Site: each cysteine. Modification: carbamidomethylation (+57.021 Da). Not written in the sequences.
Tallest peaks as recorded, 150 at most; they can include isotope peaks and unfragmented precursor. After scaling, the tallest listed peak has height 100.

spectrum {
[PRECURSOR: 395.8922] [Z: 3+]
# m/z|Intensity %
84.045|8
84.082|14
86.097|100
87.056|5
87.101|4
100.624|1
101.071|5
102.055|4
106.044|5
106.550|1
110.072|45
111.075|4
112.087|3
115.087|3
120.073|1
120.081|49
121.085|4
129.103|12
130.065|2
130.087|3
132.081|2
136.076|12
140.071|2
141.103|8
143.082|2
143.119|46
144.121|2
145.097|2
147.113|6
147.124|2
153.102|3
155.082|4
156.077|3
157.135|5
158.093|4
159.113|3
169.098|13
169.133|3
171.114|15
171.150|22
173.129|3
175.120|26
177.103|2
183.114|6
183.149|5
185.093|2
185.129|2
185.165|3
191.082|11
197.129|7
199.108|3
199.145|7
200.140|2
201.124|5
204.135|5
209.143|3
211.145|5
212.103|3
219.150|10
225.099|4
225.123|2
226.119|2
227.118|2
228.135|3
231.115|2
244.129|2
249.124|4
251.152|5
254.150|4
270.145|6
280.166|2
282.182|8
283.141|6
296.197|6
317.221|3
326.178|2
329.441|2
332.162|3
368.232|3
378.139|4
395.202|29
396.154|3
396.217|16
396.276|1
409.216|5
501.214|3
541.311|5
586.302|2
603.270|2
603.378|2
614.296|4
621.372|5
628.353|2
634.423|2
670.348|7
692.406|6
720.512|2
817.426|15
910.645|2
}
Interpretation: GLVVFESHLGK (0.99)
Molecular formula: C55H88N14O15 | Calculated mass: 1184.6554 Da | Mass error: -0.5 ppm | Matched intensity: 56% | Backbone bonds with an ion: 7 of 10 | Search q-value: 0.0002 | Protein: CDP-glycerol:poly(Glycerophosphate) glycerophosphotransferase (tagF1, A0ABY3Z5T2) | Organism: Streptomyces rimosus | Order taken from the database: G1-L2, S7-H8
Peaks accounted for:
  86.097 immonium L/I
  120.081 immonium F
  143.119 a2
  110.072 immonium H
  171.150 VV-CO internal
  817.426 y7
  171.114 b2
  84.082 immonium K-NH3
  129.103 y1-H2O
  84.045 immonium E-H2O
  670.348 y6
  199.145 VV internal
  147.113 y1
  409.216 y7^2+
  541.311 y5
  251.152 HL internal
  204.135 y2
  102.055 immonium E
  121.085 immonium F 13C
  87.101 immonium L/I 13C
  225.099 SH internal
  111.075 immonium H 13C
  159.113 y3^2+
  501.214 FESH internal
  130.087 y1-NH3
  317.221 y3
  153.102 b2-H2O
  144.121 a2 13C

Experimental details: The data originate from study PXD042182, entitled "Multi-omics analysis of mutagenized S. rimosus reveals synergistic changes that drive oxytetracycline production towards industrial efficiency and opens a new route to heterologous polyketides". The sample was prepared from Streptomyces rimosus subsp. rimosus. Sample conditions: material: cells. The digesting enzyme was trypsin. Recorded on Q Exactive HF. Processing: isotope clusters collapsed and converted to charge 1; other peaks left as measured.